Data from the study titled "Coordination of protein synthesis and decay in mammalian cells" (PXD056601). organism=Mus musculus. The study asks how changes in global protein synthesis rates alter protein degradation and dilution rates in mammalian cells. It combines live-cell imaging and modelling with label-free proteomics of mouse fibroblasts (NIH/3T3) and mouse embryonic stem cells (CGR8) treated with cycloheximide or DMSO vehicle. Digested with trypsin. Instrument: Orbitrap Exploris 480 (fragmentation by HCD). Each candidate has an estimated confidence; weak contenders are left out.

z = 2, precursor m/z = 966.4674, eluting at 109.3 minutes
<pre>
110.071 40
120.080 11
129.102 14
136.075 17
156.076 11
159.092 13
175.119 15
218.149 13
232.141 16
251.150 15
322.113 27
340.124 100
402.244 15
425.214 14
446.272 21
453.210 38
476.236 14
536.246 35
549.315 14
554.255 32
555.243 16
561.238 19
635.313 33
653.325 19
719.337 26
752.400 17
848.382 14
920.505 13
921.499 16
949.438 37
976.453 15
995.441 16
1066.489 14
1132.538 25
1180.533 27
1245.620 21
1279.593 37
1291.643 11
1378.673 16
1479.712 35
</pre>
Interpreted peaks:
| m/z | ion |
|---|---|
| 218.149 | y2 |
| 476.236 | y4 |
| 719.337 | y6 |
| 848.382 | y7 |
| 995.441 | y8 |
| 1066.489 | y9 |
| 1180.533 | y10 |
| 1279.593 | y11 |
| 1378.673 | y12 |
| 1479.712 | y13 |
| 340.124 | b3 |
| 453.210 | b4 |
| 554.255 | b5 |
| 653.325 | b6 |
| 752.400 | b7 |
| 129.102 | y1-H2O |
| 322.113 | b3-H2O |
| 536.246 | b5-H2O |
| 635.313 | b6-H2O |
| 425.214 | b8-NH3^2+ |
| 251.150 | internal-HL |
| 110.071 | Imm-H |
| 120.080 | Imm-F |
| 159.092 | Imm-W |
Match: SDHLTVVNAFEGWEEAK
Match confidence: 90%
PTMs: none
Cleavages seen: 11 of 16
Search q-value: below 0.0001
Source protein: ATP-dependent DNA/RNA helicase DHX36 (Dhx36, Q8VHK9)
Location: 747-763
Species: Mus musculus
Order not fixed by the main ion series: S1-H3, G12-W13, A16-K17